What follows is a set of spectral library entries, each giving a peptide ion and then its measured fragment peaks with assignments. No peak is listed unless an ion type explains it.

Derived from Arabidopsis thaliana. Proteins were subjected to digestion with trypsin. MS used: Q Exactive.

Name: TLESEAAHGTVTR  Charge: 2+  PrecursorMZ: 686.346
159.076/14 (internal GT)
175.117/27 (y1+)
187.143/96 (a2+)
215.139/52 (b2+)
335.683/12 (y6++)
344.181/20 (b3+)
413.199/11 (b4-H2O+)
514.755/53 (y10++)
533.302/79 (y5+)
570.272/26 (y11-H2O++)
579.278/87 (y11++)
635.822/28 (y12++)
670.361/90 (y6+)
677.339/38 (p-H2O++)
741.399/76 (y7+)
812.436/79 (y8+)
839.378/19 (b8+)
941.470/29 (y9+)
1028.505/100 (y10+)
1139.541/10 (y11-H2O+)
1157.547/100 (y11+)
Conf.: very strong